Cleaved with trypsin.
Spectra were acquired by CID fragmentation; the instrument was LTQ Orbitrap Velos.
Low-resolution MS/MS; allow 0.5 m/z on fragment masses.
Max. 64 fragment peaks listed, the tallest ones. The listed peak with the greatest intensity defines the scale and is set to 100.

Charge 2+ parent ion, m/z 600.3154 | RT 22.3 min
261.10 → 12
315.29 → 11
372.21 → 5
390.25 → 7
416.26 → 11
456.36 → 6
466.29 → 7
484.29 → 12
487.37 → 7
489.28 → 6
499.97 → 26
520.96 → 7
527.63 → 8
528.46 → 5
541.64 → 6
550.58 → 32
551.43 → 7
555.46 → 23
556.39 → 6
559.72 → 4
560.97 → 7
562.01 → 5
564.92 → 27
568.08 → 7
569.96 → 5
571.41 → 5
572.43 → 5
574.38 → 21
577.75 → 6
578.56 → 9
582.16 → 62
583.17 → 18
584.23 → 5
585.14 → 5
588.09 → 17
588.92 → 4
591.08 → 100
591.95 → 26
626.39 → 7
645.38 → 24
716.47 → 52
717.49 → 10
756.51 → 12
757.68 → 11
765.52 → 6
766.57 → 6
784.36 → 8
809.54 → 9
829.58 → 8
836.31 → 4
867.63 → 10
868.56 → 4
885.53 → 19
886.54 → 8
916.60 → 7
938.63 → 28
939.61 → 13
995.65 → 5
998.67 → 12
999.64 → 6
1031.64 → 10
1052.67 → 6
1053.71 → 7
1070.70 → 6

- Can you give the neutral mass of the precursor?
  The expression (m/z − 1.00728) × 2 evaluates to 1198.616 Da.

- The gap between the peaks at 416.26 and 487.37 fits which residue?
  The residue matching the gap of 71.11 is alanine (A), residue mass 71.04.

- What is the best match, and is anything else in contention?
  APDSLAASATPAK
Match confidence: 0.99
Competing matches: none

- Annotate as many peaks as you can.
  315.29: y3 | 416.26: y4 | 456.36: a5 | 466.29: b5-H2O | 484.29: b5 | 487.37: y5 | 555.46: b6 | 564.92: y12(2+) | 574.38: y6 | 591.08: precursor-H2O(2+) | 626.39: b7 | 645.38: y7 | 716.47: y8 | 717.49: y8 isotope | 766.57: b9-H2O | 784.36: b9 | 829.58: y9 | 885.53: b10 | 886.54: b10 isotope | 916.60: y10 | 1031.64: y11 | 1053.71: b12

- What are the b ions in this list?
  b5, b6, b7, b9, b10 and b12.

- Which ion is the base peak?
  The peak at m/z 591.08 is assigned to precursor-H2O(2+), which represents the whole peptide after loss of water.

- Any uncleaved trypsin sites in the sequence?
  It has none.